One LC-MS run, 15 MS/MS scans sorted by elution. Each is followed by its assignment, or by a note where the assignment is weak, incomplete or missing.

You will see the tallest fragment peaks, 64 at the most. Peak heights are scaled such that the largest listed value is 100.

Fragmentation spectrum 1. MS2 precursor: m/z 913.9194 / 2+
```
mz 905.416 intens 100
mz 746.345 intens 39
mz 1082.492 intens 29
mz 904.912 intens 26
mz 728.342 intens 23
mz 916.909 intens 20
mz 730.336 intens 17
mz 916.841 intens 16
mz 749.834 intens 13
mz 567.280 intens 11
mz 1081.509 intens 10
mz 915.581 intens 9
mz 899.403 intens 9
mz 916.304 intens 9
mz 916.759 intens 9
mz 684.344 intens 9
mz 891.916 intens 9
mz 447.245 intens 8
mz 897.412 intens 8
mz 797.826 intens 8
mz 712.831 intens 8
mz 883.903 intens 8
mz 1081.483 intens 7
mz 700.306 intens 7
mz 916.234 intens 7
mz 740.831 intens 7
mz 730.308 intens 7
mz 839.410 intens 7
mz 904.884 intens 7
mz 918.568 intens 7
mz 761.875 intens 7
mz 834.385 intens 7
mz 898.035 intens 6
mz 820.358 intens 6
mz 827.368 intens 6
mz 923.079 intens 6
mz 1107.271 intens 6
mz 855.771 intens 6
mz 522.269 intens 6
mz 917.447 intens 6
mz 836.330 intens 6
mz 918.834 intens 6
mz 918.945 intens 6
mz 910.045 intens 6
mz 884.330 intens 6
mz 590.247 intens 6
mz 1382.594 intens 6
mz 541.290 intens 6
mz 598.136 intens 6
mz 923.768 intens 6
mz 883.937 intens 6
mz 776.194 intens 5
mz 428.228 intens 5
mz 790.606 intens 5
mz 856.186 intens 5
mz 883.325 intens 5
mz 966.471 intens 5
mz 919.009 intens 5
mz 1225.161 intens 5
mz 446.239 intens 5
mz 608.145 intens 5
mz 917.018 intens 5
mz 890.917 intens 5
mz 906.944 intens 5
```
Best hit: SIQHTYHVDANDRDR
Certainty: possible
Fragment matches: y3 = 446.239 | y6 = 746.345 | y12^2 = 749.834 | b5 = 567.280 | b6 = 730.336 | b8 = 966.471 | b9 = 1081.509 | y3-H2O = 428.228 | y6-H2O = 728.342 | y12-H2O^2 = 740.831 | precursor-H2O^2 = 904.912 | precursor-NH3^2 = 905.416

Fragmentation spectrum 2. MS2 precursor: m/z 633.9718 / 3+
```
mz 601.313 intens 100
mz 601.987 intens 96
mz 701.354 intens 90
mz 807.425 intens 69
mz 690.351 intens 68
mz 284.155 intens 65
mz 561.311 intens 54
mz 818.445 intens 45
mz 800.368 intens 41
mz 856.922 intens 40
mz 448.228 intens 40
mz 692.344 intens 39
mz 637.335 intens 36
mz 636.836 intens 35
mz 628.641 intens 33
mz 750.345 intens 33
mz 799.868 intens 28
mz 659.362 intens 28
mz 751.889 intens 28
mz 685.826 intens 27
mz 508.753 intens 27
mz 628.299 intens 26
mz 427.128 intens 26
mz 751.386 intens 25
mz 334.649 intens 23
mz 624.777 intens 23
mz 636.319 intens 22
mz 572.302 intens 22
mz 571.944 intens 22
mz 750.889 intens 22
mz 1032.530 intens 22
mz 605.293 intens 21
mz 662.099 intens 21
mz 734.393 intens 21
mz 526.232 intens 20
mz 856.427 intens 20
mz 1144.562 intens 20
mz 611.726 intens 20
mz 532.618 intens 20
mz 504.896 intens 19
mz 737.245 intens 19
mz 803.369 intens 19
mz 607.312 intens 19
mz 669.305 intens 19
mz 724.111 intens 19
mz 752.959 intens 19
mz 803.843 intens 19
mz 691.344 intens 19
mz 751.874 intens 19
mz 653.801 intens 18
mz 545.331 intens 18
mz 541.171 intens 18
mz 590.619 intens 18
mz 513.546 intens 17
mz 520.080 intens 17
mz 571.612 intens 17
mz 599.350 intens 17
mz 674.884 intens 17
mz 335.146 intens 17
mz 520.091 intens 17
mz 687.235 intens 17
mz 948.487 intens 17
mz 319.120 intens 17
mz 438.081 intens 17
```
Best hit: STLVEKQS(ph)EKELLC(cam)R
Certainty: confident
Bonds covered: 8 of 14
Fragment matches: y2 = 335.146 | y3 = 448.228 | y4 = 561.311 | y5 = 690.351 | y6 = 818.445 | y10^2 = 685.826 | y11^2 = 750.345 | y12^2 = 799.868 | y8-H3PO4^2 = 508.753 | y9-H3PO4 = 1144.562 | y10-H3PO4^2 = 636.836 | y11-H3PO4^2 = 701.354 | y12-H3PO4^2 = 750.889 | y13-H3PO4^2 = 807.425 | b3-H2O = 284.155 | b13-H3PO4^2 = 734.393 | precursor-H3PO4^3 = 601.313 | precursor-NH3^3 = 628.299 | y10-H3PO4^2 M+1 = 637.335 | y12-H3PO4^2 M+1 = 751.386 | y12-H3PO4^2 M+2 = 751.889 | y12^2 M+1 = 800.368

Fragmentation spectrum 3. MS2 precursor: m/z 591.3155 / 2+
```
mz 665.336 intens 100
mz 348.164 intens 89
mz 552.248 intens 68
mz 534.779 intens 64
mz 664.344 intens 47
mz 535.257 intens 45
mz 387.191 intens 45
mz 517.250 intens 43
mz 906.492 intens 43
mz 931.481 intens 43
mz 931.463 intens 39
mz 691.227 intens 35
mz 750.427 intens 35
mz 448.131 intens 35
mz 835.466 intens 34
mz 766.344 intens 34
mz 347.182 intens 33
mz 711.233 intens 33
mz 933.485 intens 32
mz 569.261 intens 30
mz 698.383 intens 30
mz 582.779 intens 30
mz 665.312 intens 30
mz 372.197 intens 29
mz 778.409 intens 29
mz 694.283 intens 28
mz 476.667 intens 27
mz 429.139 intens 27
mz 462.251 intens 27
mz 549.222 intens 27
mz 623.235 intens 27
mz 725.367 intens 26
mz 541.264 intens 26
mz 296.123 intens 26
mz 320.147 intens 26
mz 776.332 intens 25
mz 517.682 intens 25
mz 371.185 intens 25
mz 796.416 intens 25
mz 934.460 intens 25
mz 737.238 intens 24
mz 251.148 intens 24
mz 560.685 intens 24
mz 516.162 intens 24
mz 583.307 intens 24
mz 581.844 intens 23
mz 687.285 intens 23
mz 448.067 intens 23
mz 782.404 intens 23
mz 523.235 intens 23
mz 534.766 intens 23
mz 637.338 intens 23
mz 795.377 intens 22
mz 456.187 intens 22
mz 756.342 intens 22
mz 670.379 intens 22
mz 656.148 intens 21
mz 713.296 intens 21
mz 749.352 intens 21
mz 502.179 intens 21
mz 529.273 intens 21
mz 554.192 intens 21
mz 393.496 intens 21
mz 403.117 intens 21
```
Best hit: unassigned

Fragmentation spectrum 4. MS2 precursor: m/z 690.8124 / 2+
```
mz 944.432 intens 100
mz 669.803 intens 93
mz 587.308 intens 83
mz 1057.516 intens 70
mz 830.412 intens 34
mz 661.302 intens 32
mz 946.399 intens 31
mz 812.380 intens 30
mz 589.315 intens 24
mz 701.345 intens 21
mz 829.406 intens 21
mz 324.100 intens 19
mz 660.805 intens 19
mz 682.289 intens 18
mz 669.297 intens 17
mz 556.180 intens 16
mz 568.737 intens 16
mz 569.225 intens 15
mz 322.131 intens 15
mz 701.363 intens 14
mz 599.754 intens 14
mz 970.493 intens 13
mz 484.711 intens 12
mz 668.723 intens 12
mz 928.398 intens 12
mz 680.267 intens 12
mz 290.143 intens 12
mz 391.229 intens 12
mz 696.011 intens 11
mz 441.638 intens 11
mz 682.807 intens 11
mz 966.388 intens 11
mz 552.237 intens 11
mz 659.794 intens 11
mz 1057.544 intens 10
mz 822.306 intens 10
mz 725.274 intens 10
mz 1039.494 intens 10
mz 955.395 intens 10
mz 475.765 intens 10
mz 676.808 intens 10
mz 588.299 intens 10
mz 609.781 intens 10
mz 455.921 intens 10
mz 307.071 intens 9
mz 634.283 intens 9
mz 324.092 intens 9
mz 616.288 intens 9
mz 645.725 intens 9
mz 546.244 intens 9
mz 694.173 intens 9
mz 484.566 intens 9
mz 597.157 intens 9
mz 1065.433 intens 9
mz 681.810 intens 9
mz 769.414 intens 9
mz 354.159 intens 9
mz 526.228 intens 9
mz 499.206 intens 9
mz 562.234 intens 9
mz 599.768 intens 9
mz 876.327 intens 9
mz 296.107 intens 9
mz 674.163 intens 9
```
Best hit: YC(cam)LN(deam)QNPSLDR
Certainty: probable
Bonds covered: 6 of 10
Fragment matches: y2 = 290.143 | y5 = 587.308 | y6 = 701.345 | y7 = 829.406 | y8 = 944.432 | y9 = 1057.516 | b2 = 324.100 | b5 = 680.267 | y7-NH3 = 812.380 | y9-H2O = 1039.494 | a2 = 296.107 | precursor-H2O^2 = 681.810 | precursor-NH3^2 = 682.289

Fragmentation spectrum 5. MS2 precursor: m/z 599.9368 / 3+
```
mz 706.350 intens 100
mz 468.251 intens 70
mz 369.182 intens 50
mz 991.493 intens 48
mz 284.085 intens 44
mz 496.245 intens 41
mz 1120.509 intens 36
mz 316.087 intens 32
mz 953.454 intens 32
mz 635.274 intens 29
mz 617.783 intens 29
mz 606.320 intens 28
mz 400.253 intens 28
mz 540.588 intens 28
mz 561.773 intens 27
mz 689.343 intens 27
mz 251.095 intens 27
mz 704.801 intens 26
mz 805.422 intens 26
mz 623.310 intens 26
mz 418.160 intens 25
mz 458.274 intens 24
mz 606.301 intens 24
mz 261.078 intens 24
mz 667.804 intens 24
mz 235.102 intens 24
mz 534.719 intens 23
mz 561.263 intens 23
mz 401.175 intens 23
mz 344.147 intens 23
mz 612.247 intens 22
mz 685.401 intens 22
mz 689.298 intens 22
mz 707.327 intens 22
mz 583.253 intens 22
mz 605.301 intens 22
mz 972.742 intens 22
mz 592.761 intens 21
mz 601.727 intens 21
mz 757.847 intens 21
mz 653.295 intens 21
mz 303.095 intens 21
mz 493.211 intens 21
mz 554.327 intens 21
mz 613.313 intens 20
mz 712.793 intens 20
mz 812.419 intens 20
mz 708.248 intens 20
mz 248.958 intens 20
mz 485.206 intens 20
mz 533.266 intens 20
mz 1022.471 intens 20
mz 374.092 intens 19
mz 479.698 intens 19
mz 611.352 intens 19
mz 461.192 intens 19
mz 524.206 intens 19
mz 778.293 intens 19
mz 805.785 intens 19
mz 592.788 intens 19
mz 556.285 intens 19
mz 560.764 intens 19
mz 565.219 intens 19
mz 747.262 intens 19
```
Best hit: VWDYNEGEVTHVGVGH
Certainty: confident
Bonds covered: 9 of 15; Peptide ends: one end was not made by the enzyme
Fragment matches: y4 = 369.182 | y5 = 468.251 | y6 = 605.301 | y7 = 706.350 | y8 = 805.422 | y10 = 991.493 | y10^2 = 496.245 | y11 = 1120.509 | y11^2 = 560.764 | y12^2 = 617.783 | b3 = 401.175 | y11^2 M+1 = 561.263

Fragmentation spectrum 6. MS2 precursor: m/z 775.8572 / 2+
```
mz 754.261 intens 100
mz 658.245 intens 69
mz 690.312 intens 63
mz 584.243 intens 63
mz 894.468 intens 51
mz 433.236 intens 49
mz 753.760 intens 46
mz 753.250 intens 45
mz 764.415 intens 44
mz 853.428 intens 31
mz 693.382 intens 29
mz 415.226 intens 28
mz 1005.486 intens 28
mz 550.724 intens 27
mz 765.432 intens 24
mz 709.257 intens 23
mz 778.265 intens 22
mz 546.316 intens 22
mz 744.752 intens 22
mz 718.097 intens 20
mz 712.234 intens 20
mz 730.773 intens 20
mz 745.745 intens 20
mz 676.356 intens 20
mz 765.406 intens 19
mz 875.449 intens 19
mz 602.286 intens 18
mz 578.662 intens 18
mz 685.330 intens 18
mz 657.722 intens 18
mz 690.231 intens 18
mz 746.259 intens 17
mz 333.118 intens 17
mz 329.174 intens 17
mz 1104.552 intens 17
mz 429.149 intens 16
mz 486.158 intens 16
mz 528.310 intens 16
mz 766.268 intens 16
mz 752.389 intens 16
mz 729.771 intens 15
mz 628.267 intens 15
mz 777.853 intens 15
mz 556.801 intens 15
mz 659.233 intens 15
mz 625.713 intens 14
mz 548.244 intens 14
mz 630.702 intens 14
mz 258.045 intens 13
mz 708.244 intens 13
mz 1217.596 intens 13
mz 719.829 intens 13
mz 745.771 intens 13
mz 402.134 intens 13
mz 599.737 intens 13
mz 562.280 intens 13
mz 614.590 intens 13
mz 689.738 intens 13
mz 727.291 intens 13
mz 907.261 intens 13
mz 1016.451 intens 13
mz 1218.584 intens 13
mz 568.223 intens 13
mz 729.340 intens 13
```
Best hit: no peptide assigned

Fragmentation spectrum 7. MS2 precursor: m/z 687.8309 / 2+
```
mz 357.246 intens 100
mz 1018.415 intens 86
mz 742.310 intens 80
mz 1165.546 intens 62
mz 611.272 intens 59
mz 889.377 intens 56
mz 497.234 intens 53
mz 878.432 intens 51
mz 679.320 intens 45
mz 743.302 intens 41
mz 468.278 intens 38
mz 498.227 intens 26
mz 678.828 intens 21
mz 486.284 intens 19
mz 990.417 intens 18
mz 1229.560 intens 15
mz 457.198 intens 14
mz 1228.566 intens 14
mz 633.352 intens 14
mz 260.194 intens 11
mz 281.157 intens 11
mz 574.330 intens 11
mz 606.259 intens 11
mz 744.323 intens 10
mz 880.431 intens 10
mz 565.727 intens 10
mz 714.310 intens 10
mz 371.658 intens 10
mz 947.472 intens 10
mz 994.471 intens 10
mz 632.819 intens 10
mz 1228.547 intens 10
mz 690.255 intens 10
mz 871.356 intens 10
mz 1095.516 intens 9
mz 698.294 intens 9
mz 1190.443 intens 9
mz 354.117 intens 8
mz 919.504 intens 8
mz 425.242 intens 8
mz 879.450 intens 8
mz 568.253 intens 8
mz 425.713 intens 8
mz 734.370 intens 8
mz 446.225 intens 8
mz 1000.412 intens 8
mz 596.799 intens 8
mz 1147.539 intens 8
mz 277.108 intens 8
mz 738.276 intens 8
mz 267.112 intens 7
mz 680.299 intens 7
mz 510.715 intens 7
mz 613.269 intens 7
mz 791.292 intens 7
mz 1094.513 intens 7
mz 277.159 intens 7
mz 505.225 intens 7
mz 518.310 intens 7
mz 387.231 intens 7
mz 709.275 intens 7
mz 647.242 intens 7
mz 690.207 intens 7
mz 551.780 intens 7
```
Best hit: not identified

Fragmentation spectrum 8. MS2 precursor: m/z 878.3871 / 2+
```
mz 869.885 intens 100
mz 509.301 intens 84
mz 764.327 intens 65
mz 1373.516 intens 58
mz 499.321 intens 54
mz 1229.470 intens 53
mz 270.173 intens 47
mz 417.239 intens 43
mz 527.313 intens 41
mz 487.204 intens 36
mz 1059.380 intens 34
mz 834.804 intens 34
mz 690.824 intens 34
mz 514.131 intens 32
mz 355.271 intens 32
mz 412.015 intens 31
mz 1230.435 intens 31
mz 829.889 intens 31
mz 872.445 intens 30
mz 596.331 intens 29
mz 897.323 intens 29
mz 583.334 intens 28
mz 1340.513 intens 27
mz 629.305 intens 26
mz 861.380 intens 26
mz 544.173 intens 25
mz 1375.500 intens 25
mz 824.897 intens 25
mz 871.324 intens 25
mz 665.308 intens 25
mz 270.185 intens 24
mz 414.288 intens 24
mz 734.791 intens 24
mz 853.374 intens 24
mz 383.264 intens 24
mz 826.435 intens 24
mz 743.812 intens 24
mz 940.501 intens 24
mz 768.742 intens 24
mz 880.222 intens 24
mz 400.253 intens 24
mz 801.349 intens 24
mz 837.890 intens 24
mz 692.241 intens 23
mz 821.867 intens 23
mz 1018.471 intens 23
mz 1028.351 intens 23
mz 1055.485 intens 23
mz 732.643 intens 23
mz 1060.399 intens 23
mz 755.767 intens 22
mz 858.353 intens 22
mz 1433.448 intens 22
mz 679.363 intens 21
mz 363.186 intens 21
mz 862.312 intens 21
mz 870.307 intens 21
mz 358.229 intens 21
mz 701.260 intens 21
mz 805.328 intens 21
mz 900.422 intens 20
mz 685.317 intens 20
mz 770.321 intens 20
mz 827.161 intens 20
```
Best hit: IDQGDDGDNFYVIER
Certainty: likely
Fragment matches: y3 = 417.239 | y5 = 679.363 | y6 = 826.435 | y8 = 1055.485 | y13^2 = 764.327 | b7 = 701.260 | b10-H2O = 1059.380 | precursor-NH3^2 = 869.885

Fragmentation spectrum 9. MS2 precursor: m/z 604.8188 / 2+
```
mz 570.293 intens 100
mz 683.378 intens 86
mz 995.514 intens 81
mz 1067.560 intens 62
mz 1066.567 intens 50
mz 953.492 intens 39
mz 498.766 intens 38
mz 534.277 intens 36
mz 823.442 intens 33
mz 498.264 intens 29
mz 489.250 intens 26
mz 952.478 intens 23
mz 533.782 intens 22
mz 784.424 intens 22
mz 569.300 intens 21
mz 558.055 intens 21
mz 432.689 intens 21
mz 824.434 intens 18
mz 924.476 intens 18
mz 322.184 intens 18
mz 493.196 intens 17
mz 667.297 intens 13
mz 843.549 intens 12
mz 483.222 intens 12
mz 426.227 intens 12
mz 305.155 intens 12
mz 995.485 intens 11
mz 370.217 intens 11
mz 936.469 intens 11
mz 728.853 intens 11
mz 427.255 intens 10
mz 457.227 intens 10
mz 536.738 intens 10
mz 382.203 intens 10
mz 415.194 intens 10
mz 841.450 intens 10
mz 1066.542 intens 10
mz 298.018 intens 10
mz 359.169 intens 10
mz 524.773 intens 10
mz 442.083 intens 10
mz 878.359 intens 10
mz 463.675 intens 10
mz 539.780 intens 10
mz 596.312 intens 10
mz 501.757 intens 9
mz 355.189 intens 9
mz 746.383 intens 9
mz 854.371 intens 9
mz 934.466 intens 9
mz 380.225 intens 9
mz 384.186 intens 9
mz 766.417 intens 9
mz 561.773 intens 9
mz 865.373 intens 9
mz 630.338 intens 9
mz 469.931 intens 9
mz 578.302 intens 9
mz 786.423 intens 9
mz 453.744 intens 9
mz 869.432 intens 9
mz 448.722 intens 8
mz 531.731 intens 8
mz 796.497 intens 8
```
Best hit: unassigned

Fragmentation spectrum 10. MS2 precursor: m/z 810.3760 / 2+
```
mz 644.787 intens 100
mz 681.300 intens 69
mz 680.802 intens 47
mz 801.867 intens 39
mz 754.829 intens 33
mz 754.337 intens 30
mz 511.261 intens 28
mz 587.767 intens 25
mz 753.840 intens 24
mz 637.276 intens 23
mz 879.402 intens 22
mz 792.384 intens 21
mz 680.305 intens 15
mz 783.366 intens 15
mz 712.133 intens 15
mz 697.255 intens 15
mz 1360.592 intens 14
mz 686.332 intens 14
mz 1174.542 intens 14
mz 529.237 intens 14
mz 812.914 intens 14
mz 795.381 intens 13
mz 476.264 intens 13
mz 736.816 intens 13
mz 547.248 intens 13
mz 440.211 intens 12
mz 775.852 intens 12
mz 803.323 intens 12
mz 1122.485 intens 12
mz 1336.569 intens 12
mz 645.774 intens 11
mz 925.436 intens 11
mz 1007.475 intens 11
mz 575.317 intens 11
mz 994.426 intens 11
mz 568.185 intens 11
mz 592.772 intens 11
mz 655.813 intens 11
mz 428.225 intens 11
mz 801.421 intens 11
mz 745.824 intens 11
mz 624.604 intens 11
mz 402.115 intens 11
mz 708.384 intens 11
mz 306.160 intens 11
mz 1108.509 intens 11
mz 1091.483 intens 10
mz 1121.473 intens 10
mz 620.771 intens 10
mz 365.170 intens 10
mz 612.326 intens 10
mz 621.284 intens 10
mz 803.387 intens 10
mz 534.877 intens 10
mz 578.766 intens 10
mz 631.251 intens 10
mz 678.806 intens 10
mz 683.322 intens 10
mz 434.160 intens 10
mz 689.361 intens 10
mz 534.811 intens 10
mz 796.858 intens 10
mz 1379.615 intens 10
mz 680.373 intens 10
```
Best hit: IFANT(-h2o)PDSGC(cam)VLGMR
Certainty: probable
Bonds covered: 10 of 14
Fragment matches: y2 = 306.160 | y4 = 476.264 | y7 = 792.384 | y8 = 879.402 | y8^2 = 440.211 | y9 = 994.426 | y10 = 1091.483 | y11 = 1174.542 | y11^2 = 587.767 | y12^2 = 644.787 | y13^2 = 680.305 | y14^2 = 753.840 | y11-H2O^2 = 578.766 | b4-H2O = 428.225 | b5-H2O = 511.261 | precursor-NH3^2 = 801.867 | y14^2 M+1 = 754.337

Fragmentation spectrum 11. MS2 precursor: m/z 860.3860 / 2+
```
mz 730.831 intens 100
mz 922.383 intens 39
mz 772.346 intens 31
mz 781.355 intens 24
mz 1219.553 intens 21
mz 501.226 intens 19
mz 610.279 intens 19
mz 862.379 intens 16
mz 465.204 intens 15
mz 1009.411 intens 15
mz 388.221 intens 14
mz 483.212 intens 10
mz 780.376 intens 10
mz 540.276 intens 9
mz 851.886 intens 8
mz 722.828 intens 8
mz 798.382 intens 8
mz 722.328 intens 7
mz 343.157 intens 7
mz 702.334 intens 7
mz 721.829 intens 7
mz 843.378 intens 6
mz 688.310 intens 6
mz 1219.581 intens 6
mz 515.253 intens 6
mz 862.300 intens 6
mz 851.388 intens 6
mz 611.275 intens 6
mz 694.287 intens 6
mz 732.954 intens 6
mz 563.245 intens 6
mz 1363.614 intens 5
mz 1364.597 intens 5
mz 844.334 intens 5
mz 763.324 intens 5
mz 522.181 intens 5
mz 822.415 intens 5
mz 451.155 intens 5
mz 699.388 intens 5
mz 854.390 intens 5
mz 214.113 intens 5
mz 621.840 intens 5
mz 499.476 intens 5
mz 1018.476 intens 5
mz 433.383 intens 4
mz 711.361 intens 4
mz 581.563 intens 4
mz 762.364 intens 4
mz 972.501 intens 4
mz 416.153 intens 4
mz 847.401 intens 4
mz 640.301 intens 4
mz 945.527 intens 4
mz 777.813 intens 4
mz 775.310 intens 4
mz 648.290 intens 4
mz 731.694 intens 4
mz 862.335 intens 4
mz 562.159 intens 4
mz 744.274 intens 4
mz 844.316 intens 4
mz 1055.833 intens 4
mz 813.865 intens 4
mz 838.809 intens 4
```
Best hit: ASTPGSPLSPTEYEHF
Certainty: probable
Bonds covered: 6 of 15; Peptide ends: one end was not made by the enzyme
Fragment matches: y7 = 922.383 | y8 = 1009.411 | y10 = 1219.553 | y10^2 = 610.279 | y12 = 1363.614 | y13^2 = 730.831 | y14^2 = 781.355 | b6 = 501.226 | b8 = 711.361 | y13-H2O^2 = 721.829 | y14-H2O^2 = 772.346 | b6-H2O = 483.212 | b9-H2O = 780.376 | precursor-H2O^2 = 851.388 | STPG internal = 343.157 | y13-H2O^2 M+1 = 722.328 | y13-H2O^2 M+2 = 722.828 | precursor-H2O^2 M+1 = 851.886

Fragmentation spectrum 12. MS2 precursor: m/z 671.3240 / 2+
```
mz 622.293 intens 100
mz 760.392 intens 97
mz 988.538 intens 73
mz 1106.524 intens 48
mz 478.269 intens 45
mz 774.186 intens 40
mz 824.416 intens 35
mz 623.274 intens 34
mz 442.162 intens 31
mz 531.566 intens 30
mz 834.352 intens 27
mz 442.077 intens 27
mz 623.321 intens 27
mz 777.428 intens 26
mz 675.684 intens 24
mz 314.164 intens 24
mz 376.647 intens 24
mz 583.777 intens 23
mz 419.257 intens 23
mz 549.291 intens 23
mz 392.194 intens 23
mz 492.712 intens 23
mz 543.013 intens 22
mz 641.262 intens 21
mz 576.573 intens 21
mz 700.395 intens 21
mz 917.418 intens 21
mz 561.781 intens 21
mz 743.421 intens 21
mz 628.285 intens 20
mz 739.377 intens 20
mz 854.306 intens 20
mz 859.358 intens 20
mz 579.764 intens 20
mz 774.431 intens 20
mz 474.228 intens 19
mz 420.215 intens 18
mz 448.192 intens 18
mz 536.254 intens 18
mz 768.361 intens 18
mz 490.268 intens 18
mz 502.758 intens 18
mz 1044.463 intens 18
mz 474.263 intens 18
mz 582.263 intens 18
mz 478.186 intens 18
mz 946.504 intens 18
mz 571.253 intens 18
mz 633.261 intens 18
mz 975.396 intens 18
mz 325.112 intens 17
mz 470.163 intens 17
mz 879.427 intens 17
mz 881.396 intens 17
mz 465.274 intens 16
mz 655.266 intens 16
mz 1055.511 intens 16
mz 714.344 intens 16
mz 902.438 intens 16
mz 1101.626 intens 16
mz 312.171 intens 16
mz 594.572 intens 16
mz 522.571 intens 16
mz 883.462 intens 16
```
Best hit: no reliable match

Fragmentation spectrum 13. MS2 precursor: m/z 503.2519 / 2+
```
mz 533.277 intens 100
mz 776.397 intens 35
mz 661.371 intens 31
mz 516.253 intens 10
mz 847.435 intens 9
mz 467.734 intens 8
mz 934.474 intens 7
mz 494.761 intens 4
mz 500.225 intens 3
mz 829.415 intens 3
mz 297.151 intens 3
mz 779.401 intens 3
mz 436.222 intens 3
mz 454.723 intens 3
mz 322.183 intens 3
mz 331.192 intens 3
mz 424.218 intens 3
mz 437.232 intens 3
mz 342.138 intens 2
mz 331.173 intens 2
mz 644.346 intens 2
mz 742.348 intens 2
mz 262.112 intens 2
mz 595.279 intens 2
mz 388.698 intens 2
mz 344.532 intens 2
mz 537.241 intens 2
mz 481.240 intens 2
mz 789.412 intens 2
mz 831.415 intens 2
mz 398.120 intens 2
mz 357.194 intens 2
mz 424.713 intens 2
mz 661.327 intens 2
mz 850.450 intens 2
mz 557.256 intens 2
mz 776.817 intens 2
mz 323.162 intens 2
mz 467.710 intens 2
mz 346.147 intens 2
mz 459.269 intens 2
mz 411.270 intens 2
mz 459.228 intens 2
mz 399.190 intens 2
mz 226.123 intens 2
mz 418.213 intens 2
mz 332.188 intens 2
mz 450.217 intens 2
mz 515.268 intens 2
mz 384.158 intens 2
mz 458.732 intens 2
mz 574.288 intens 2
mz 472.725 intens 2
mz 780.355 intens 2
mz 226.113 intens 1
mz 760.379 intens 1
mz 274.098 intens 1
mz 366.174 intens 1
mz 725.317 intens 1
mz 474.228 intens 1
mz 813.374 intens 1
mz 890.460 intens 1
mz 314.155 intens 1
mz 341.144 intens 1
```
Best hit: ASADKPNFR
Certainty: confident
Bonds covered: 7 of 8; Peptide ends: one end was not made by the enzyme
Fragment matches: y2 = 322.183 | y3 = 436.222 | y4 = 533.277 | y5 = 661.371 | y5^2 = 331.192 | y6 = 776.397 | y6^2 = 388.698 | y7 = 847.435 | y7^2 = 424.218 | y8 = 934.474 | y8^2 = 467.734 | y3-H2O = 418.213 | y4-H2O = 515.268 | y4-NH3 = 516.253 | y5-NH3 = 644.346 | y7-H2O = 829.415 | y8-H2O^2 = 458.732 | y8-NH3^2 = 459.228 | b8-H2O = 813.374

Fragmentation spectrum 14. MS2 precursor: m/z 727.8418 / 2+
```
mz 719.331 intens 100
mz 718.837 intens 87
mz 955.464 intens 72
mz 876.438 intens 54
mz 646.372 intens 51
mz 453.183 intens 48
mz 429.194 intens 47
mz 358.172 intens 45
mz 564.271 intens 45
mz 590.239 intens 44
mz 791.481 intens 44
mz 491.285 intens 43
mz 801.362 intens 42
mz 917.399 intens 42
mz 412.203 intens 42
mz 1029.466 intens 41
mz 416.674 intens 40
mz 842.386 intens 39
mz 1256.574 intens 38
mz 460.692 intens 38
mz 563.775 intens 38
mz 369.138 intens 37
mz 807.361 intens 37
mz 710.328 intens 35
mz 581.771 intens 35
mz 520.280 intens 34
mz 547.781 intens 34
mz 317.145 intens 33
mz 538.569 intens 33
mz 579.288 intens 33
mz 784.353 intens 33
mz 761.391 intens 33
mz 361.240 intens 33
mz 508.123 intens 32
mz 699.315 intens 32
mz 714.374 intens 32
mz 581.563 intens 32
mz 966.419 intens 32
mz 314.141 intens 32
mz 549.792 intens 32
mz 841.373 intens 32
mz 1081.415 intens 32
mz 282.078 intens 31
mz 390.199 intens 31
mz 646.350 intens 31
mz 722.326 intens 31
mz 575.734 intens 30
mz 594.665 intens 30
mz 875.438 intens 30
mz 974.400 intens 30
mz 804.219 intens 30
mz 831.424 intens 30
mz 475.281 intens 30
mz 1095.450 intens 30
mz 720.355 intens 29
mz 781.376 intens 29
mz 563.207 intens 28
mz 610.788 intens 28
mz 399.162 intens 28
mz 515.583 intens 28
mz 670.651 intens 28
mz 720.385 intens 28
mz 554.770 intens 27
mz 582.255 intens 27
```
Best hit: AQEGGHNDGVETIK
Certainty: possible
Fragment matches: y3 = 361.240 | y6 = 646.372 | y7 = 761.391 | y8 = 875.438 | y11^2 = 563.775 | y11-H2O^2 = 554.770 | b4-NH3 = 369.138 | b6-NH3 = 563.207 | precursor-H2O^2 = 718.837 | precursor-NH3^2 = 719.331 | y11^2 M+1 = 564.271

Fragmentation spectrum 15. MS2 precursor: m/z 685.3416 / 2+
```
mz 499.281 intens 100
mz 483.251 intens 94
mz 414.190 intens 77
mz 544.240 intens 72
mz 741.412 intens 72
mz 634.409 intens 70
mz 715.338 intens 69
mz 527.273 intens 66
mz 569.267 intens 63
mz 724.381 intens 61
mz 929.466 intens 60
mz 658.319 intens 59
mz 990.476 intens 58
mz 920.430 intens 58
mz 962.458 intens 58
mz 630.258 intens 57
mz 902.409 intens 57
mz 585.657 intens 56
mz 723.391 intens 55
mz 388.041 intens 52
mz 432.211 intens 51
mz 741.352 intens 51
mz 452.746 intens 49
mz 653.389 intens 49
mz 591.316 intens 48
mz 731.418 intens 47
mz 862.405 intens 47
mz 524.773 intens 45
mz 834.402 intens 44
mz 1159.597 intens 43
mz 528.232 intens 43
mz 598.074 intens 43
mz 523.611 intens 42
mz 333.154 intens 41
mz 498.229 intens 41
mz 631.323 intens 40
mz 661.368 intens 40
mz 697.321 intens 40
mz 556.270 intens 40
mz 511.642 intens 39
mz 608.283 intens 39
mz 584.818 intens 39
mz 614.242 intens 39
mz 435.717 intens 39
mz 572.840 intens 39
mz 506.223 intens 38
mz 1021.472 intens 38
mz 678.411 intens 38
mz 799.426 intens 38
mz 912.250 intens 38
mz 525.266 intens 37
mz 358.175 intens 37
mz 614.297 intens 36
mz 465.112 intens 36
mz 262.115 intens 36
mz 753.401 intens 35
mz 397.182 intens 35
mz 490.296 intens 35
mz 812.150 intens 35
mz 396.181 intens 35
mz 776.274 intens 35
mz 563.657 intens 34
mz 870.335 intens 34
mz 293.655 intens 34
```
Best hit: TLPTNTLMGFGAF
Certainty: possible
Fragment matches: y5 = 498.229 | b5 = 527.273 | b7 = 741.412 | b9 = 929.466 | b7-H2O = 723.391 | b7-NH3 = 724.381

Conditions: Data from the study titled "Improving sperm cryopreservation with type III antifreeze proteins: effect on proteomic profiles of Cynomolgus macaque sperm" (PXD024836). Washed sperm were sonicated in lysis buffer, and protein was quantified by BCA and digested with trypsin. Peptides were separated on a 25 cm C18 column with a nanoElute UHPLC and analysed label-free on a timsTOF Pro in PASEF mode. The peptides come from proteins digested with trypsin. Spectra from timsTOF Pro.